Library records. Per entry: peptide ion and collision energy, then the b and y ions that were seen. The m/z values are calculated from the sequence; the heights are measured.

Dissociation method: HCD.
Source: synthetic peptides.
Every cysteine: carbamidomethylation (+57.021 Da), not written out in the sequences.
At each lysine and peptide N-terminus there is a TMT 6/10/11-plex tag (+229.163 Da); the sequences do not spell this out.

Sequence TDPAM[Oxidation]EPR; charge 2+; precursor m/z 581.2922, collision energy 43
175.119	250	y1
272.172	999	y2
331.218	90	b1
401.214	20	y3
446.245	969	b2
543.298	60	b3
614.335	150	b4
716.340	100	y6
761.370	30	b5
890.413	20	b6

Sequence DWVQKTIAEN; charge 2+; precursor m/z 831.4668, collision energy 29
133.061	30	y1
262.103	20	y2
333.140	20	y3
345.197	410	b1
446.225	10	y4
531.276	210	b2
558.334	320	b5^2+
608.858	679	b6^2+
630.345	200	b3
665.400	769	b7^2+
700.919	729	b8^2+
758.403	140	b4
765.440	999	b9^2+
904.530	70	y6
1032.589	100	y7
1115.661	30	b5
1131.657	60	y8
1216.709	20	b6
1317.736	70	y9

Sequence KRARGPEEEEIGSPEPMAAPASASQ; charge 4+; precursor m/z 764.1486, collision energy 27
147.076	200	y1
234.108	280	y2
305.146	30	y3
392.178	40	y4
560.267	220	y6
585.337	10	b11^3+
604.344	10	b12^3+
631.305	50	y7
633.355	60	b13^3+
702.342	10	y8
708.720	300	b15^3+
741.071	70	b16^3+
784.751	190	b17^3+
808.430	490	b18^3+
832.109	999	b19^3+
864.460	30	b20^3+
888.139	130	b21^3+
917.150	100	b22^3+
930.435	30	y10
940.829	140	b23^3+
949.528	30	b13^2+
969.839	140	b24^3+
1062.576	110	b15^2+
1212.141	30	b18^2+
1247.660	80	b19^2+

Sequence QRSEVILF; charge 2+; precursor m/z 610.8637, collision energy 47
166.086	110	y1
279.170	30	y2
358.229	100	b1
365.706	999	b4^2+
415.240	160	b5^2+
471.782	50	b6^2+
514.330	40	b2
601.362	30	b3
730.405	400	b4
829.473	130	b5
942.557	20	b6

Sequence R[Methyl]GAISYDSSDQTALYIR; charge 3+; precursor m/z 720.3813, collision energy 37
175.119	240	y1
264.676	50	b3^2+
288.203	50	y2
321.218	30	b4^2+
364.734	170	b5^2+
451.266	170	y3
503.780	999	b7^2+
547.296	170	b8^2+
564.350	180	y4
590.812	70	b9^2+
635.388	270	y5
641.430	40	b4
648.325	400	b10^2+
712.354	120	b11^2+
728.462	80	b5
736.435	310	y6
762.878	100	b12^2+
798.397	60	b13^2+
864.494	200	y7
979.521	150	y8
1006.552	100	b7
1066.553	130	y9
1153.585	140	y10
1180.616	40	b9
1268.612	60	y11
1295.643	70	b10

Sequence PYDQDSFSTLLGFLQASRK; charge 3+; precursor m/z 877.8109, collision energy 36
345.727	50	y4^2+
376.276	999	y1
409.756	60	y5^2+
490.286	150	b2
539.832	110	y7^2+
605.313	889	b3
619.409	90	y3
624.885	180	y9^2+
681.427	120	y10^2+
690.446	150	y4
731.951	70	y11^2+
733.372	140	b4
775.467	210	y12^2+
818.505	220	y5
848.399	500	b5
849.001	70	y13^2+
892.517	569	y14^2+
935.431	320	b6
950.031	170	y15^2+
1014.060	629	y16^2+
1071.573	190	y17^2+
1078.657	120	y7
1128.578	100	b18^2+
1135.678	769	y8
1153.105	80	y18^2+
1169.531	80	b8
1248.763	330	y9
1270.579	160	b9
1361.847	130	y10
1383.663	110	b10
1462.894	80	y11
1496.747	70	b11
1549.926	80	y12

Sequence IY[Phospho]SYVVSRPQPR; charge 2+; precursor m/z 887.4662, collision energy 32
175.119	440	y1
272.172	569	y2
343.254	709	b1
420.246	80	y7^2+
497.283	999	y4
586.284	300	b2
653.384	140	y5
673.316	170	b3
716.343	130	y11^2+
740.416	300	y6
751.884	140	b10^2+
800.410	230	b11^2+
836.379	230	b4
839.485	979	y7
935.448	569	b5
938.553	160	y8
1034.516	310	b6
1188.648	150	y10
1277.649	160	b8
1431.678	370	y11
1502.761	150	b10

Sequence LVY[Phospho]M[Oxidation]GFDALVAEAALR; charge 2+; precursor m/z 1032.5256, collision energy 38
175.119	400	y1
288.203	70	y2
343.254	999	b1
359.240	80	y3
430.277	390	y4
442.323	609	b2
559.320	80	y5
630.357	190	y6
685.352	230	b3
729.425	110	y7
832.388	40	b4
842.509	70	y8
889.409	30	b5
913.547	529	y9
1028.573	70	y10
1036.478	10	b6
1151.505	40	b7
1175.642	50	y11
1222.542	30	b8
1232.663	150	y12
1335.626	20	b9

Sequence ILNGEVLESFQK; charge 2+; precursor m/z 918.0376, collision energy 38
343.254	999	b1
376.276	709	y1
456.338	360	b2
504.334	240	y2
570.381	200	b3
651.403	230	y3
738.435	270	y4
756.445	400	b5
855.514	290	b6
867.477	180	y5
968.598	120	b7
980.561	150	y6
1097.640	80	b8

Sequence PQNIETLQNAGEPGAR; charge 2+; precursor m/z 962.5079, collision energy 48
175.119	529	y1
246.156	50	y2
303.178	40	y3
327.223	30	b1
400.230	999	y4
455.282	350	b2
529.273	30	y5
569.324	529	b3
586.294	70	y6
657.331	70	y7
682.409	150	b4
771.374	30	y8
811.451	220	b5
899.433	20	y9
912.499	120	b6
1012.517	20	y10
1025.583	30	b7
1113.565	20	y11